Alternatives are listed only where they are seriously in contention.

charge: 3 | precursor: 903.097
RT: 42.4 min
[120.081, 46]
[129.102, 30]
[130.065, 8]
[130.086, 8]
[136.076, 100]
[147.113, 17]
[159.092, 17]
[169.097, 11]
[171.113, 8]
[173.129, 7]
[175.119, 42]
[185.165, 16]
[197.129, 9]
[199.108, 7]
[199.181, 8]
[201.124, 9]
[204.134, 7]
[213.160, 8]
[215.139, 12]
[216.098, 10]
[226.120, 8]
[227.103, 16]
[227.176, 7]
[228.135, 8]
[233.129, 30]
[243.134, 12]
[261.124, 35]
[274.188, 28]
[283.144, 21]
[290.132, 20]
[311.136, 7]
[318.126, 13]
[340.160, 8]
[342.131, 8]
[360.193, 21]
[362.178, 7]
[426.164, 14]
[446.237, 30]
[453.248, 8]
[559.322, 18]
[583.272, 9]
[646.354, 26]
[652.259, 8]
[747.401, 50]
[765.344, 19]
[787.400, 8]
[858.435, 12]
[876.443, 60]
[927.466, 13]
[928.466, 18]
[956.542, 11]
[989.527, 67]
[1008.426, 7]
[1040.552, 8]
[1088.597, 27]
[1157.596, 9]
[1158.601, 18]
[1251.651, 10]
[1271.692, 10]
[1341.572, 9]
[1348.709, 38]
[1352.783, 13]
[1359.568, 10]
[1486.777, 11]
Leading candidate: YFDPELNESYTPYVIETSIGVDR
Posterior probability: 50%
Runners-up: YFDPEINESYTPYVIETSIGVDR, 50%
The I/L forms fit the peaks equally well.
Annotated peaks (first sequence): {"Imm-F": 120.081, "Imm-Y": 136.076, "internal-IG": 171.113, "internal-SI-28": 173.129, "y1": 175.119, "internal-VI-28": 185.165, "internal-TP": 199.108, "internal-SI": 201.124, "internal-VI": 213.160, "internal-EL-28": 215.139, "internal-PE": 227.103, "internal-LN": 228.135, "internal-PY-28": 233.129, "internal-EL": 243.134, "internal-PY": 261.124, "a2": 283.144, "b2": 311.136, "internal-DPE": 342.131, "internal-PYV": 360.193, "b3": 426.164, "y4": 446.237, "y5": 559.322, "internal-PELNE": 583.272, "y6": 646.354, "b5": 652.259, "y7": 747.401, "b6": 765.344, "y8-18": 858.435, "y8": 876.443, "y9": 989.527, "b8": 1008.426, "y10": 1088.597, "y11": 1251.651, "b11-18": 1341.572, "y12": 1348.709, "b11": 1359.568}

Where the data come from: Peptides were generated by digestion with trypsin. The instrument was Q Exactive HF, and the fragmentation method was HCD.